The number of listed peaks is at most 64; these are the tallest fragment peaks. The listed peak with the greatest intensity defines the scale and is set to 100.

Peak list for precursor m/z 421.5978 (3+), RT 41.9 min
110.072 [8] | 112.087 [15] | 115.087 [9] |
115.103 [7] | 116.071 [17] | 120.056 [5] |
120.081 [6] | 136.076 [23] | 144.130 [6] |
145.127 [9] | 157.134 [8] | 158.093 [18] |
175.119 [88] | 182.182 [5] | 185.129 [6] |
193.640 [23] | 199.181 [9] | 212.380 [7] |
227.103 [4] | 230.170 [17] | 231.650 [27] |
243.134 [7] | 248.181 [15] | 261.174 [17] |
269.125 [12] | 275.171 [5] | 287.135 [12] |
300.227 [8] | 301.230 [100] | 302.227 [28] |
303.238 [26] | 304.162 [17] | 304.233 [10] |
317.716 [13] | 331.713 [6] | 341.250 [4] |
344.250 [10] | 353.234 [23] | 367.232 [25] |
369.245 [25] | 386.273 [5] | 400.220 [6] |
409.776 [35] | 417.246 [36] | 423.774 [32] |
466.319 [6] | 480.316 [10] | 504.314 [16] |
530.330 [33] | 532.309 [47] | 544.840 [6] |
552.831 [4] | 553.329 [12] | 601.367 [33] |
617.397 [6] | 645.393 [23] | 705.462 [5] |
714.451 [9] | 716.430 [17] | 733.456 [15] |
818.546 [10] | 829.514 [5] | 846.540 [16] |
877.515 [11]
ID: (tmt)-RYLALIER
Assignment confidence: confident
Close rivals: none
Chemical formula: C55[13C]4H100N15[15N]O14
Calculated monoisotopic mass: 1261.7709 Da
Bonds covered: 7 of 7
Protein match: HNH nuclease domain-containing protein (Synpcc7942_2307, Q31KT2)
Protein's organism: Synechococcus elongatus
Order not shown by the fragments: none
Peak identities:
110.072 [8] [n/a] | 112.087 [15] [R-NH3 immonium] | 115.087 [9] [n/a] |
115.103 [7] [n/a] | 116.071 [17] [n/a] | 120.056 [5] [n/a] |
120.081 [6] [n/a] | 136.076 [23] [Y immonium] | 144.130 [6] [n/a] |
145.127 [9] [n/a] | 157.134 [8] [int. LA-CO] | 158.093 [18] [y1-NH3] |
175.119 [88] [y1] | 182.182 [5] [n/a] | 185.129 [6] [int. LA] |
193.640 [23] [b1++] | 199.181 [9] [n/a] | 212.380 [7] [n/a] |
227.103 [4] [n/a] | 230.170 [17] [cleaved tag] | 231.650 [27] [n/a] |
243.134 [7] [int. IE] | 248.181 [15] [n/a] | 261.174 [17] [n/a] |
269.125 [12] [n/a] | 275.171 [5] [b2++] | 287.135 [12] [y2-NH3] |
300.227 [8] [n/a] | 301.230 [100] [n/a] | 302.227 [28] [n/a] |
303.238 [26] [n/a] | 304.162 [17] [y2] | 304.233 [10] [n/a] |
317.716 [13] [n/a] | 331.713 [6] [b3++] | 341.250 [4] [n/a] |
344.250 [10] [n/a] | 353.234 [23] [n/a] | 367.232 [25] [b4++] |
369.245 [25] [n/a] | 386.273 [5] [b1] | 400.220 [6] [y3-NH3] |
409.776 [35] [n/a] | 417.246 [36] [y3] | 423.774 [32] [b5++] |
466.319 [6] [n/a] | 480.316 [10] [b6++] | 504.314 [16] [n/a] |
530.330 [33] [y4] | 532.309 [47] [b2-NH3] | 544.840 [6] [b7++] |
552.831 [4] [n/a] | 553.329 [12] [n/a] | 601.367 [33] [y5] |
617.397 [6] [n/a] | 645.393 [23] [b3-NH3] | 705.462 [5] [a4] |
714.451 [9] [y6] | 716.430 [17] [b4-NH3] | 733.456 [15] [b4] |
818.546 [10] [a5] | 829.514 [5] [b5-NH3] | 846.540 [16] [b5] |
877.515 [11] [y7]

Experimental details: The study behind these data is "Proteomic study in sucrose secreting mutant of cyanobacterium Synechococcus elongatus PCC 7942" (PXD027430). Origin (species): Synechococcus elongatus PCC 7942 = FACHB-805. Sample conditions: strain: PCC 7942. The proteins underwent trypsin digestion. Instrument of acquisition: Q Exactive HF.